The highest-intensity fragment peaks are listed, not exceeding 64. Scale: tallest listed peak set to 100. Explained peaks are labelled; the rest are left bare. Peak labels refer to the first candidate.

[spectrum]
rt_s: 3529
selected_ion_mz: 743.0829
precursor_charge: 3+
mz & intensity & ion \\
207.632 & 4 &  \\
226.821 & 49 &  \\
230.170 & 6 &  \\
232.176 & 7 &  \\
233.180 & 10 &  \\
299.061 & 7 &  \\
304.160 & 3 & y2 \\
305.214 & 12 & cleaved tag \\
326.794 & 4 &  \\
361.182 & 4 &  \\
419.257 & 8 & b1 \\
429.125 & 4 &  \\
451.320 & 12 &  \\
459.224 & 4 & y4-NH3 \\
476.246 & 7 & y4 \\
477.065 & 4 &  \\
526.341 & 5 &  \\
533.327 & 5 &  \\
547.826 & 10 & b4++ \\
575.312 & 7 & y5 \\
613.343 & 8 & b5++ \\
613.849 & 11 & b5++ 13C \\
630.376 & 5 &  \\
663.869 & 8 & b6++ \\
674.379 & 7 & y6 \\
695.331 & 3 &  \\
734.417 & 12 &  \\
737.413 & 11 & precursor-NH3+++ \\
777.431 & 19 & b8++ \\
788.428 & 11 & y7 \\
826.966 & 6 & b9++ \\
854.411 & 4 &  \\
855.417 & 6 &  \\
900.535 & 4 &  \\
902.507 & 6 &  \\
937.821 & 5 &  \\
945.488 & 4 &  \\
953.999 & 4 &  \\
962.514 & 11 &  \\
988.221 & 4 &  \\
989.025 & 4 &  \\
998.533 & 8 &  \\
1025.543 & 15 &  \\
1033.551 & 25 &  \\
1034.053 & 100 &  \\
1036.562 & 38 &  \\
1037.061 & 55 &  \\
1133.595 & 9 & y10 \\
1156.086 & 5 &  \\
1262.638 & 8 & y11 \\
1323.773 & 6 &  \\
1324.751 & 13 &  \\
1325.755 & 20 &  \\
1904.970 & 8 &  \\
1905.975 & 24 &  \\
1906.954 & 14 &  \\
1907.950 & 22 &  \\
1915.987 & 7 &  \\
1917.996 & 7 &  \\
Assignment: [TMTpro]-NNK[TMTpro]EMTLNVVTAER
How sure: firm
Molecular formula: C82[13C]14H165N23[15N]4O30S
Monoisotopic mass: 2226.2287 Da
Bond coverage: 10 of 13
Protein: Probable periplasmic serine endoprotease DegP-like (algY, Q6MJH7)
Protein positions: 353-366
Protein's organism: Bdellovibrio bacteriovorus
Precursor neutral mass: 2226.227 Da
Residues whose order the peaks leave open: N2-K3, T11-A12, E13-R14

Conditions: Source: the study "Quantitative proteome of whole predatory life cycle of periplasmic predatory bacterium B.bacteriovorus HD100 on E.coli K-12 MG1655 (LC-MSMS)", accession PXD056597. Sample origin: Bdellovibrio bacteriovorus HD100. Peptides were generated by digestion with trypsin. MS used: Orbitrap Fusion Lumos.